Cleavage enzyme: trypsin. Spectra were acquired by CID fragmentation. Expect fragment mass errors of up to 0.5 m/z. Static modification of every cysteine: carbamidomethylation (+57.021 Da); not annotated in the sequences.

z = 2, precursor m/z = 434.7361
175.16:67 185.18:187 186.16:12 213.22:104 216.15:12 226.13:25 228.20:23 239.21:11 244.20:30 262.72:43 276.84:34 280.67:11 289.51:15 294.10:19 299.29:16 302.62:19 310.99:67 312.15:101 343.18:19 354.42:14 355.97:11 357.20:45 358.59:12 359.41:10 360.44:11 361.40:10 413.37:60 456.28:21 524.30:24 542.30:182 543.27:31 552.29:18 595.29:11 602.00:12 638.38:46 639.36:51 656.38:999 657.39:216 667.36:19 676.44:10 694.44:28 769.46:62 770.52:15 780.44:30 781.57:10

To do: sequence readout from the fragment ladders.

Precursor m/z = 434.7361, charge = 2+, neutral mass = 867.458 Da.

Beginning at water plus a proton (19.018), read the y ions from the C-terminus:
y1 175.16: +156.14 = R
y2 312.15: +136.99 = H
y3 413.37: +101.22 = T
y4 542.30: +128.93 = E
y5 656.38: +114.08 = N
y6 769.46: +113.08 = L/I
From the final y ion to the whole peptide (MH+): 99.00 = V

b ions: N-terminus first, starting mass one proton (1.007):
b2 213.22: +212.21 = a gap (could be D + P, or L/I + V, in either order)
b4 456.28: +243.06 = a gap (could be D + K/Q, or E + N, or G + W, or R + S, in either order)
b6 694.44: +238.16 = a gap (could be H + T, in either order)
MH+ - H2O - last b ion: 156.01 = R

The peptide VLNETHR is the match, with a theoretical mass of 867.456 Da. The ladders do not distinguish L from I.

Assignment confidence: 99%
Peaks accounted for: y1+ at 175.16, y2+ at 312.15, y3+ at 413.37, y4+ at 542.30, y5+ at 656.38, y6+ at 769.46, b2+ at 213.22, b4+ at 456.28, b6+ at 694.44, y4-H2O+ at 524.30, y4-H2O++ at 262.72, y5-H2O+ at 638.38, y5-NH3+ at 639.36, a2+ at 185.18, y4+ 13C at 543.27, y5+ 13C at 657.39, y6+ 13C at 770.52